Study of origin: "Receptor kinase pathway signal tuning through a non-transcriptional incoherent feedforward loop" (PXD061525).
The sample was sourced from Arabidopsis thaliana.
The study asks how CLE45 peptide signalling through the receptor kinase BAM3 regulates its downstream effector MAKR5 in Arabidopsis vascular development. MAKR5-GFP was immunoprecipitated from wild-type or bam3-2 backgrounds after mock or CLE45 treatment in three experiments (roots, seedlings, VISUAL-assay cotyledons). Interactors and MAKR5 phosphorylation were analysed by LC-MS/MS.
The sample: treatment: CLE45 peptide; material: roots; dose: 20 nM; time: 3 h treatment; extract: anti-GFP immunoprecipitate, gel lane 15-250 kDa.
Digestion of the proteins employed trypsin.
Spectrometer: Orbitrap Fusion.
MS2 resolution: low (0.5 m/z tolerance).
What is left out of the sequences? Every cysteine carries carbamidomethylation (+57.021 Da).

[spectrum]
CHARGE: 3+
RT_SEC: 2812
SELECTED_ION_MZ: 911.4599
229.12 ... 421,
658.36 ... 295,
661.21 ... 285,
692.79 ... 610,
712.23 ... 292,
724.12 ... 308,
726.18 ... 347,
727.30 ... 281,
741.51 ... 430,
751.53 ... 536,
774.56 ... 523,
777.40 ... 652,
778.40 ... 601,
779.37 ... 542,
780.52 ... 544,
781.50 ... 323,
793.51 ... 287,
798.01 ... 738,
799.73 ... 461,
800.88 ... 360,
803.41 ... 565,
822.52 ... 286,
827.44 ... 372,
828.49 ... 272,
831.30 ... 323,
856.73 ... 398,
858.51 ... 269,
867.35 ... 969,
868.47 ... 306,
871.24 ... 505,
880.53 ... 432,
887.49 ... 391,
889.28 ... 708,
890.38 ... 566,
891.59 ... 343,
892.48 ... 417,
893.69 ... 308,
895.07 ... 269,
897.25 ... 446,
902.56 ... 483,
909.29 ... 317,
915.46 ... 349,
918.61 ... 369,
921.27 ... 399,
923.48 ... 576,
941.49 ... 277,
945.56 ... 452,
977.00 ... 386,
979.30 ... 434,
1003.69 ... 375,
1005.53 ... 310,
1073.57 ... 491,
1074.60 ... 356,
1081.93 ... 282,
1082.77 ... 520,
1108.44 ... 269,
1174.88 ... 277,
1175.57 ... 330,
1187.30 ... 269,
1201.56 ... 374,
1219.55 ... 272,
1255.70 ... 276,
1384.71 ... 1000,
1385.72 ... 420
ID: LDVNQPIAGNYYPINHGIYLQDSK
Reliability: 0.90
PTMs: none
Monoisotopic mass: 2731.3606 Da
Mass error: -1.0 ppm
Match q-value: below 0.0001
Precursor neutral mass: 2731.358 Da
Identified fragments: 229.12: b2 | 692.79: y12²⁺ | 774.56: y13²⁺ | 780.52: b7 | 781.50: b7 iso1 | 923.48: y8 | 941.49: y16²⁺ | 977.00: y17²⁺ | 1081.93: y19²⁺ | 1174.88: y10 | 1384.71: y12 | 1385.72: y12 iso1